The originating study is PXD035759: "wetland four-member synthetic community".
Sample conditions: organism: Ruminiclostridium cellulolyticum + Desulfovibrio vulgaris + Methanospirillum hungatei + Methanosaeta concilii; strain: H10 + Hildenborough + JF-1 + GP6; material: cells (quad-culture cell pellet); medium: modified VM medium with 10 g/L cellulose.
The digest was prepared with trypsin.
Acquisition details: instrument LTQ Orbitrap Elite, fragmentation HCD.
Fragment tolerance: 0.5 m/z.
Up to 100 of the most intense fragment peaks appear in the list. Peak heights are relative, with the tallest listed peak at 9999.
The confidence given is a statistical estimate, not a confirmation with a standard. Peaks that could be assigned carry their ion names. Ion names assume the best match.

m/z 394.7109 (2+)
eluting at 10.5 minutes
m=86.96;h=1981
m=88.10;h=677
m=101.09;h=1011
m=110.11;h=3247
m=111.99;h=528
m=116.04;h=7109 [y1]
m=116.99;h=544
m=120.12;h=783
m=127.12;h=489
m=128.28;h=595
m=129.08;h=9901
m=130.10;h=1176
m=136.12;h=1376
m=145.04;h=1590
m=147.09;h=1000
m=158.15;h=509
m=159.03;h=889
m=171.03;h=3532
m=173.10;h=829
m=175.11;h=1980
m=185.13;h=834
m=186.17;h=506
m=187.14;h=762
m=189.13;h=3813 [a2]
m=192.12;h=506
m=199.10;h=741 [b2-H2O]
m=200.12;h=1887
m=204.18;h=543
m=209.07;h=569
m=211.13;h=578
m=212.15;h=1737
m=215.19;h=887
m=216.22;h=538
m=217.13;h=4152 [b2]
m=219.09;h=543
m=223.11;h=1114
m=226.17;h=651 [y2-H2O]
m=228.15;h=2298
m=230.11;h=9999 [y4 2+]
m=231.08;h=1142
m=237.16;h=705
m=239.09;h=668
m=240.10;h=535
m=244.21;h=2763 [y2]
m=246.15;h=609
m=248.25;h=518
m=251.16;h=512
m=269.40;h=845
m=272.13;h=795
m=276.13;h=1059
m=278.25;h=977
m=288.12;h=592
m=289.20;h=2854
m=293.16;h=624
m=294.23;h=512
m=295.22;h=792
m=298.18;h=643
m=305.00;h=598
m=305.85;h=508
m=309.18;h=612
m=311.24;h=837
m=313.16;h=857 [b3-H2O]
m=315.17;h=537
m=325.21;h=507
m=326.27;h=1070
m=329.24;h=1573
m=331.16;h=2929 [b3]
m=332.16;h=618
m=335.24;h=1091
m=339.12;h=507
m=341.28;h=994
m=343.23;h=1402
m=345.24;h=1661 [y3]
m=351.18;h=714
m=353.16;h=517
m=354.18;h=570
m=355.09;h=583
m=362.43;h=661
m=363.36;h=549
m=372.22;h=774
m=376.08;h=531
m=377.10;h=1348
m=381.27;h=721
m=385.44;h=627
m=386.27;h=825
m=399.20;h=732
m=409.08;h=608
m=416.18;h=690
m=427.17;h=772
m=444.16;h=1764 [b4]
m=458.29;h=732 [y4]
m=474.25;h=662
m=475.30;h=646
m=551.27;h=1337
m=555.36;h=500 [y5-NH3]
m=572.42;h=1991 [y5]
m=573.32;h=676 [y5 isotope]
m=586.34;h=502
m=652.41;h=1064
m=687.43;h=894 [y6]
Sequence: TDNITKP
Probability correct: 99%
PTMs: none
Elemental formula: C33H57N9O13
Precursor error: -0.4 ppm
Bond coverage: 6 of 6
Source protein: Peptide chain release factor 2 (prfB, B8I4P4)
Position in protein: 367-373
Organism: Ruminiclostridium cellulolyticum